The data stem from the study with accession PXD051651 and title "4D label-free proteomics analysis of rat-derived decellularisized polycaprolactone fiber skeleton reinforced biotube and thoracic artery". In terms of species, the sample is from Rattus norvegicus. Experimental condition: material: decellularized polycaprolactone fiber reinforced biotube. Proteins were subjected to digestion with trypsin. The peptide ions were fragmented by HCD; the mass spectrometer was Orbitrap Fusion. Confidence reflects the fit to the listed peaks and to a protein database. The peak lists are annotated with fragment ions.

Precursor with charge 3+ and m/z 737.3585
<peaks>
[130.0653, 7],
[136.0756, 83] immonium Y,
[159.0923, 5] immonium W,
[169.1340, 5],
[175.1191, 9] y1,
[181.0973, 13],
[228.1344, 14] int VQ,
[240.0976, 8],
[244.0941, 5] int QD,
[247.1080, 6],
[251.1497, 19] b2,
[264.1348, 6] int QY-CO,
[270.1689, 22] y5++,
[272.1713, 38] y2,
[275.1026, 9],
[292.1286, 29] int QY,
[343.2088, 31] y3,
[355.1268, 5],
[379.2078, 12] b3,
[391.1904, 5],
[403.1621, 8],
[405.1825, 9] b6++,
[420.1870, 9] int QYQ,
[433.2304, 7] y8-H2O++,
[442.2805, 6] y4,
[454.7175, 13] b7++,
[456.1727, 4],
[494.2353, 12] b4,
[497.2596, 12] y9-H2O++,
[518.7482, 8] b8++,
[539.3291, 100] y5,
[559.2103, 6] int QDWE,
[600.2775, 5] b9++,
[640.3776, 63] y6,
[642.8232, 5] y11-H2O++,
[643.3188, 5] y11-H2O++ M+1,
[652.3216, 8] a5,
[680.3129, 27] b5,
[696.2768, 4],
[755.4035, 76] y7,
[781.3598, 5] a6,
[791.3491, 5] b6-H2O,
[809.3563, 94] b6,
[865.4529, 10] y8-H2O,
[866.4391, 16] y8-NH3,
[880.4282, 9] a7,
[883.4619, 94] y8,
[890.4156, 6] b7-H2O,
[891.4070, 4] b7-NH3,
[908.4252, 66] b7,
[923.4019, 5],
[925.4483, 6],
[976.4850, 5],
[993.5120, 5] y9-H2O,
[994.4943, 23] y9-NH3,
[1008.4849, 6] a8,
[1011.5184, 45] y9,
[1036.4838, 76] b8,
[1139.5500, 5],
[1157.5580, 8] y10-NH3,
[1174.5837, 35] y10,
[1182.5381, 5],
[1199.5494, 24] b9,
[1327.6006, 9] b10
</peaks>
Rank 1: LHQDWEVQYQQDTPVAPR [99%]
PTMs: none
Formula: C98H144N28O31
Calculated monoisotopic mass: 2209.0552 Da
Precursor error: -0.7 ppm
Intensity explained: 92%
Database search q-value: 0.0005
Species: Rattus norvegicus
Neutral mass: 2209.054 Da
Order not shown by the fragments: L1-H2